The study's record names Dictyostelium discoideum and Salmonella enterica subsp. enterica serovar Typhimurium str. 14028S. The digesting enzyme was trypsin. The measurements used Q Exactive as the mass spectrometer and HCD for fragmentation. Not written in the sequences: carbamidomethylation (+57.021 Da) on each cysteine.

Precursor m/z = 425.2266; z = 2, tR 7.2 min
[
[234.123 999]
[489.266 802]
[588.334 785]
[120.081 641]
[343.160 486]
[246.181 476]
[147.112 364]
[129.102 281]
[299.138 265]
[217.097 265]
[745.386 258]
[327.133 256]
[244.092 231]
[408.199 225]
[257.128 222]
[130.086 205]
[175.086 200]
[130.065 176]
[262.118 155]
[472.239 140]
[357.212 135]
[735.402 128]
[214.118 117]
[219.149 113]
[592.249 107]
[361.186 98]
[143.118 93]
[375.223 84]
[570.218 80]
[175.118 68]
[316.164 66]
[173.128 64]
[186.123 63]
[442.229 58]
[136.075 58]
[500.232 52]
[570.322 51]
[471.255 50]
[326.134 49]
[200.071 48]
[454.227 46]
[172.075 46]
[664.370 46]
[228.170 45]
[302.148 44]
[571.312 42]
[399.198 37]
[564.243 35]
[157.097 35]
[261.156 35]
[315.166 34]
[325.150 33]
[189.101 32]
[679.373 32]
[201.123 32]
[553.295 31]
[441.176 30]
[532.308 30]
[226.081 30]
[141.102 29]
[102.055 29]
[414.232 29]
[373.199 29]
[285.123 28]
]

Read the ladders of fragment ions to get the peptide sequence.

Precursor: m/z 425.2266; charge: 2+; neutral mass: 848.439 Da.

From the C-terminus, the y series, with water plus one proton (19.018) as its origin:
y1 147.112: +128.094 = K
y2 246.181: +99.069 = V
y3 375.223: +129.042 = E
y4 489.266: +114.043 = N
y5 588.334: +99.068 = V
y6 735.402: +147.068 = F
The gap from the last y ion to the whole peptide (MH+) is 114.04, which corresponds to N

We read the b series from the N-terminus, starting from a proton (1.007):
b2 262.118: +261.111 = a gap, perhaps F + N
b3 361.186: +99.068 = V

The match is NFVNEVK (calculated mass 848.439 Da).

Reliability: firm, 99%
Interpreted peaks:
102.055 Imm-E
120.081 Imm-F
129.102 y1-18
130.086 y1-17
147.112 y1
186.123 internal VN-28
214.118 internal VN
226.081 internal NE-18
228.170 y2-18
234.123 a2
244.092 internal NE
246.181 y2
262.118 b2
325.150 internal VNE-18
343.160 internal VNE
357.212 y3-18
361.186 b3
375.223 y3
442.229 internal VNEV
471.255 y4-18
472.239 y4-17
489.266 y4
570.322 y5-18
571.312 y5-17
588.334 y5
735.402 y6